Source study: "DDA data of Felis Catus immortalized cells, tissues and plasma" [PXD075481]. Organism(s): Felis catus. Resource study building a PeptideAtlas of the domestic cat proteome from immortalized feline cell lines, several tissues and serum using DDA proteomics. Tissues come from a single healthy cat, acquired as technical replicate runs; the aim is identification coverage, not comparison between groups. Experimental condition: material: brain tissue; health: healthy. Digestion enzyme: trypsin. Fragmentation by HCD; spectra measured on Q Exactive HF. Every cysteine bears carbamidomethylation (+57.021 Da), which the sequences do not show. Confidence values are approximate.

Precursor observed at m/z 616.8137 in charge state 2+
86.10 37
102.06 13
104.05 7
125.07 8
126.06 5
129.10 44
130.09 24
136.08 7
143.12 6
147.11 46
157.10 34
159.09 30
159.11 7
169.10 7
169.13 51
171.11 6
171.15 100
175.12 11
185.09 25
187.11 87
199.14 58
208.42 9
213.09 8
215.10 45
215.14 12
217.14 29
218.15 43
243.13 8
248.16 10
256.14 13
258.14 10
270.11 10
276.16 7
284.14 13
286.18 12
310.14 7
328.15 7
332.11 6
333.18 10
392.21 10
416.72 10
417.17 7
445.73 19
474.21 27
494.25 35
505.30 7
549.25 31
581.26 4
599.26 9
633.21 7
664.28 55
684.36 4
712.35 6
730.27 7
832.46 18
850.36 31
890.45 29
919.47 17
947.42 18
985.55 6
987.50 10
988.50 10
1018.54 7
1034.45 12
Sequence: DVVSPTEISSAK 90%
PTMs: none | Elemental formula: C52H89N13O21 | Calculated mass: 1231.6296 Da | Mass error: -13.6 ppm | Cleavages seen: 7 of 11 | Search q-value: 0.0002 | Protein: Microtubule-associated protein (MAP4, A0ABI8AQJ9) | Location: 400-411 | Protein's organism: Felis catus | Neutral mass: 1231.613 Da | Residues the ladder does not order: D1-V2, P5-E7
Fragment matches:
187.11  a2
147.11  y1
215.10  b2
129.10  y1-H2O
218.15  y2
86.10  imm(L/I)
130.09  y1-NH3
919.47  y9
102.06  imm(E)
286.18  a3
392.21  y4
416.72  y8++
1018.54  y10
310.14  int(PTE-H2O)
328.15  int(PTE)
505.30  y5